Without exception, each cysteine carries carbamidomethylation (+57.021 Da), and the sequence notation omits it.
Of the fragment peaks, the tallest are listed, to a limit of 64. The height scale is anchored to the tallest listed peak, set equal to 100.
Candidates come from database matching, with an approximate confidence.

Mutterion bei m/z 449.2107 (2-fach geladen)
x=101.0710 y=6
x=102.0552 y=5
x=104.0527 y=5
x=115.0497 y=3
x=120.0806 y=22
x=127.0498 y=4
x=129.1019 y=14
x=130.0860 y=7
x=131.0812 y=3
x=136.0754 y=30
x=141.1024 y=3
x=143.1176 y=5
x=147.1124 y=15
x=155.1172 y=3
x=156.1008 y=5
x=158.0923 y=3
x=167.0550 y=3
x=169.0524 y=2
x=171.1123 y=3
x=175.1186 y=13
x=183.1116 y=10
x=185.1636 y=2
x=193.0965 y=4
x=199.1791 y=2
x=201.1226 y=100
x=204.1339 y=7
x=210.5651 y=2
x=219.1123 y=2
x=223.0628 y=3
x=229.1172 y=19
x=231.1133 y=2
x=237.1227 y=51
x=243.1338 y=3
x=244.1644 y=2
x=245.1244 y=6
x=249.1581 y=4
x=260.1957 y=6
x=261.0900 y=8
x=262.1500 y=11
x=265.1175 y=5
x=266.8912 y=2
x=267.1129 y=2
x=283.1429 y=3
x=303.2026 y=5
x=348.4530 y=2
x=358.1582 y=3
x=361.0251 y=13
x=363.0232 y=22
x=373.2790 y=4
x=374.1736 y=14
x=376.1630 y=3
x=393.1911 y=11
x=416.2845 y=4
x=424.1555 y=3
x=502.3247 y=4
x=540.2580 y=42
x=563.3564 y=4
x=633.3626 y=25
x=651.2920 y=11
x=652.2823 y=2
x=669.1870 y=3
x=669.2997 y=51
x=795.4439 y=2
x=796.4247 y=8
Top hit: DLEFMSR
Estimated probability: 99%
Runners-up: none found
Calculated mass: 896.4062 Da; Error: +0.7 ppm; Share of listed intensity explained: 47%; Bond coverage: 5 of 6; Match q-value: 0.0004; Neutral mass: 896.407 Da
What each peak is: 201.1226 -> a2 | 669.2997 -> y5 | 540.2580 -> y4 | 120.0806 -> immonium F | 229.1172 -> b2 | 175.1186 -> y1 | 262.1500 -> y2 | 651.2920 -> y5-H2O | 393.1911 -> y3 | 245.1244 -> y2-NH3 | 102.0552 -> immonium E | 104.0527 -> immonium M | 376.1630 -> y3-NH3 | 158.0923 -> y1-NH3 | 358.1582 -> b3 | 243.1338 -> int. LE

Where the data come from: Organism of origin: Marchantia polymorpha. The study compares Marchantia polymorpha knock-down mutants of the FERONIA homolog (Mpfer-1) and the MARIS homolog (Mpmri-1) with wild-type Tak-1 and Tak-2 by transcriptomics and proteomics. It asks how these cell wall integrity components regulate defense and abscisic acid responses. Conditions of this sample: run type: fraction series; material: thallus with rhizoids; pooled conditions: Tak-1, Tak-2, Mpfer-1, Mpmri-1; extract: strong cation exchange fractionation; fraction: SCX fraction 7. Protease for the digest: trypsin. Spectra were recorded on Q Exactive Plus using HCD fragmentation.